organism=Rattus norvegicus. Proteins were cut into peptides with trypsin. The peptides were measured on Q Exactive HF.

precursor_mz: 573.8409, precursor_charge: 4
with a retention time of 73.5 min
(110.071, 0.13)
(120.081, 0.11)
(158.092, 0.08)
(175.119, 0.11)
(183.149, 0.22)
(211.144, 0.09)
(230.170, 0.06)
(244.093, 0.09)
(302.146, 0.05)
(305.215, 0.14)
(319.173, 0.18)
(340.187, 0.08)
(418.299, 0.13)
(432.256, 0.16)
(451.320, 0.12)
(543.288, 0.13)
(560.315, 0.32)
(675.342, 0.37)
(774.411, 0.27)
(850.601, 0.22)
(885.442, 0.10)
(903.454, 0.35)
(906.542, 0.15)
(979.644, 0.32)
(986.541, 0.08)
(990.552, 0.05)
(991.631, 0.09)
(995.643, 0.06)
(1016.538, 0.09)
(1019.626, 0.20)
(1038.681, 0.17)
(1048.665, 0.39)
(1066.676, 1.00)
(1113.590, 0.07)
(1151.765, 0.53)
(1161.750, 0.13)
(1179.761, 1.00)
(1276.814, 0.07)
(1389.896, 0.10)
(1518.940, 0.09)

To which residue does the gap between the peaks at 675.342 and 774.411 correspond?
The residue matching the gap of 99.069 is valine (V), residue mass 99.068.

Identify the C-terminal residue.
R = arginine.

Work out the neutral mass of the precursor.
2291.334 Da, the result of (m/z minus 1.00728) times 4.

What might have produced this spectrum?
(tmtpro)-LK(tmtpro)ESLPIEVDQLSGR
Assignment confidence: 99%

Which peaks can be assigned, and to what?
ion	m/z
y1-NH3	158.092
y1	175.119
LP-CO internal	183.149
LP internal	211.144
DQ internal	244.093
y3-NH3	302.146
intact tag	305.215
y3	319.173
PIE internal	340.187
b1	418.299
y4	432.256
y5-NH3	543.288
y5	560.315
y6	675.342
y7	774.411
b2	850.601
y8-H2O	885.442
y8	903.454
b3	979.644
y9	1016.538
a4	1038.681
b4-H2O	1048.665
b4	1066.676
y10	1113.590
a5	1151.765
b5-H2O	1161.750
b5	1179.761
b6	1276.814
b7	1389.896
b8	1518.940

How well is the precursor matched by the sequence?
Using the theoretical m/z of 573.8409, one obtains an error of 0.0 ppm.